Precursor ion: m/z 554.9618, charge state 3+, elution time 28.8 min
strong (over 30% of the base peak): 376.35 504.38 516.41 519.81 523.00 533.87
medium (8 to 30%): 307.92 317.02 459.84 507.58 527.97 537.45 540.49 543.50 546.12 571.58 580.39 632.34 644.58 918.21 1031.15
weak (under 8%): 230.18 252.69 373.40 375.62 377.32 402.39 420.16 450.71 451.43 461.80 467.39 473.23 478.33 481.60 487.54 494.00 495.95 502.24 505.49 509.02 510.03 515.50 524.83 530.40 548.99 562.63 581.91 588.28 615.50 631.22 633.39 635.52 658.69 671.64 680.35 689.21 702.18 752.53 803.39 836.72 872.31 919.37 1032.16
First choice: (tmt)-GGEDTNDLQQK(tmt) (99%)
PTMs: a TMT 6/10/11-plex tag on the N-terminus and a TMT 6/10/11-plex tag on K11; Calculated monoisotopic mass: 1661.8626 Da; Matched intensity: 40%; Protein: Protein Wiz (WIZ, O95785); Position in protein: 1550-1560; Protein's organism: Homo sapiens; Residues whose order the peaks leave open: G1-E3
Fragment assignments:
  516.41 b(8)(2+)
  504.38 y(2)
  376.35 y(1)
  918.21 b(7)
  459.84 b(7)(2+)
  644.58 b(10)(2+)
  632.34 y(3)
  317.02 y(3)(2+)
  580.39 b(9)(2+)
  473.23 b(3)
  919.37 b(7) 13C
  377.32 y(1) 13C
  505.49 y(2) 13C
  803.39 b(6)
  633.39 y(3) 13C
  689.21 b(5)
  588.28 b(4)

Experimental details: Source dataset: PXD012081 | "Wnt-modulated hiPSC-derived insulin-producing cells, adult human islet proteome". Material from Homo sapiens was analysed. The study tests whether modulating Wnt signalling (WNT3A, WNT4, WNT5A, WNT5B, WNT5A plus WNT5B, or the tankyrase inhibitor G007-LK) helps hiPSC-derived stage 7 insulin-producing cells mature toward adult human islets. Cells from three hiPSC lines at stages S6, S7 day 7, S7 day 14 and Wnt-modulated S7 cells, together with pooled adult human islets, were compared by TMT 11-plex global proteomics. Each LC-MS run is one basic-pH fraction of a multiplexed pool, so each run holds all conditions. Sample details: run type: fraction series; material: hiPSC-derived pancreatic endocrine cells and adult pancreatic islets (mixed in TMT pool); extract: basic pH reversed-phase peptide fraction. Digestion enzyme: trypsin. The mass spectrometer used was Orbitrap Fusion, with CID as the fragmentation method. MS2 resolution: low (0.5 m/z tolerance).